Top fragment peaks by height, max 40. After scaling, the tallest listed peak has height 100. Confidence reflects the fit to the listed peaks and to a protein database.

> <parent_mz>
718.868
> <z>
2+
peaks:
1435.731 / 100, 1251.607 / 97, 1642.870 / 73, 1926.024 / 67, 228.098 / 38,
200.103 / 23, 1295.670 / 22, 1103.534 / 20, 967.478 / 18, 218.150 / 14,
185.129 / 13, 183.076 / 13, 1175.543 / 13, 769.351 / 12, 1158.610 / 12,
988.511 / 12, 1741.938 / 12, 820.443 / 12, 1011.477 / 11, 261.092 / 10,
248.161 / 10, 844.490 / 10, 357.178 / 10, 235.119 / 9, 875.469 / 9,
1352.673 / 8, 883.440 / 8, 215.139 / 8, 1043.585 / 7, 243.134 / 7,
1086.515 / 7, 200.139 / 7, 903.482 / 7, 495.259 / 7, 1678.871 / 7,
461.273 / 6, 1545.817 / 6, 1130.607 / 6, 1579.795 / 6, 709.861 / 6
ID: IENIM(ox)ISSSGEIK, 90%
Mods: oxidation on M5; Elemental formula: C60H105N15O23S; Explained intensity: 10%; Bonds covered: 4 of 12; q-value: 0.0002; Taxon: Saccharomyces cerevisiae; Neutral mass: 1435.721 Da
Interpreted peaks:
* 820.443 = y8+
* 967.478 = y9+
* 243.134 = b2+
* 357.178 = b3+
* 903.482 = y9-CH4SO+
* 1130.607 = y11-CH4SO+
* 215.139 = a2+
* 709.861 = prec-H2O++

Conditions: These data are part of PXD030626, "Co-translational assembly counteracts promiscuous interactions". In terms of species, the sample is from Saccharomyces cerevisiae. Sample conditions: material: affinity pull-down eluate. The proteins were cleaved with trypsin. Analysis was carried out on Orbitrap Fusion Lumos. Where isotope peaks gave a fragment's charge, it was converted to its singly charged m/z.